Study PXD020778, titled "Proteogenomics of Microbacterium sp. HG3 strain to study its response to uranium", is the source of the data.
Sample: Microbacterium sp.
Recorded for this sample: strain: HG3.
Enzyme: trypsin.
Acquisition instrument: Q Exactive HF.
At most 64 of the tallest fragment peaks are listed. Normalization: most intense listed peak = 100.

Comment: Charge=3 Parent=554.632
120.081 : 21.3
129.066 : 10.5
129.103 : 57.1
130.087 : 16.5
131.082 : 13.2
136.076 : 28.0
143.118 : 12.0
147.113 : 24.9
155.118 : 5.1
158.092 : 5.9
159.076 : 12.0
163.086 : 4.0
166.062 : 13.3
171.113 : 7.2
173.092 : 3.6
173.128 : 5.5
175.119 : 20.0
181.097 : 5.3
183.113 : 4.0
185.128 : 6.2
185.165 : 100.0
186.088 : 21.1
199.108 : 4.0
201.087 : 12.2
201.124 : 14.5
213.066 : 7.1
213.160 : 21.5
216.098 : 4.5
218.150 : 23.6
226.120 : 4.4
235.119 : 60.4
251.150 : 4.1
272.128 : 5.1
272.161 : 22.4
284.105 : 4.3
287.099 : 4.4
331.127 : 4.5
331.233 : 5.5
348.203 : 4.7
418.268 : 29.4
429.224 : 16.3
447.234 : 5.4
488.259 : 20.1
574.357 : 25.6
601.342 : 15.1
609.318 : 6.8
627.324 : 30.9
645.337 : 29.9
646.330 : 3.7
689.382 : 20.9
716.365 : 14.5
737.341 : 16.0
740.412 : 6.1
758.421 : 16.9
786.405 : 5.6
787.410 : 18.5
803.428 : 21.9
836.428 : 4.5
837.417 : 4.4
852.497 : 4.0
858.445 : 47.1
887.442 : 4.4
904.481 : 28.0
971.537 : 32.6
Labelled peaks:
m/z 147.113: y1 +K
m/z 218.150: y2 +A
m/z 331.233: y3 +I
m/z 418.268: y4 +S
m/z 574.357: y6 +GV
m/z 689.382: y7 +D
m/z 803.428: y8 +N
m/z 904.481: y9 +T
m/z 447.234: b4
m/z 645.337: b6 +PT
m/z 758.421: b7 +I
m/z 129.103: y1-H2O
m/z 130.087: y1-NH3
m/z 201.124: y2-NH3
m/z 786.405: y8-NH3
m/z 887.442: y9-NH3
m/z 429.224: b4-H2O
m/z 627.324: b6-H2O
m/z 740.412: b7-H2O
m/z 348.203: a3
m/z 226.120: int GAP
m/z 272.161: int SIA
m/z 287.099: int NDG
m/z 331.127: int TND
Candidate sequences:
1) KW(kyn)GAPTITNDGVSIAK (85%)
Chemical formula: C73H120N20O24
Theoretical neutral mass: 1660.8784 Da
Stretches of unproven order: K1-A4, P5-T6, G11-V12